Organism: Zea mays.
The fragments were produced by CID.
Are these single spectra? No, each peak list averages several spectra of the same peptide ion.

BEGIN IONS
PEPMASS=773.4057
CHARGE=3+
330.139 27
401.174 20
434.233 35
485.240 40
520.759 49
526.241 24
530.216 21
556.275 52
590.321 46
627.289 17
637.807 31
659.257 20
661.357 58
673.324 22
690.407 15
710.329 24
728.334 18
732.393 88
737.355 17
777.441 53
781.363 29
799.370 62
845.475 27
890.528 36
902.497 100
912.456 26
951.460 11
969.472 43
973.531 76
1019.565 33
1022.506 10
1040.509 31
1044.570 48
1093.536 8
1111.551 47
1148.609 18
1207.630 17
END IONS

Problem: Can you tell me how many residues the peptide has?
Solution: It contains 24 residues.

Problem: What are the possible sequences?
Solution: PADIETTALGAAYAAGLAAGVWTK 99%

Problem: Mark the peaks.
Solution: y9 at 902.497; y7 at 732.393; y10 at 973.531; b8 at 799.370; y6 at 661.357; y11 at 1044.570; b12 at 1111.551; y5 at 590.321; b10 at 969.472; y3 at 434.233; b11 at 1040.509; b8-H2O at 781.363; y8 at 845.475; b9 at 912.456; b7-H2O at 710.329; b5 at 526.241; b7 at 728.334; b6 at 627.289; y12 at 1207.630; b10-H2O at 951.460; b11-H2O at 1022.506; b12-H2O at 1093.536

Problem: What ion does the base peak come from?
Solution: The peak at m/z 902.497 is y9: the last 9 residues (GLAAGVWTK), charge 1+.

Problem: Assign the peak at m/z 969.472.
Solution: m/z 969.472 is labelled b10, which refers to the first 10 residues (PADIETTALG), charge 1+.

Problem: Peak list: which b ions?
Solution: b5, b6, b7, b8, b9, b10, b11 and b12.

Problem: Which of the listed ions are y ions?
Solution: y3, y5, y6, y7, y8, y9, y10, y11 and y12.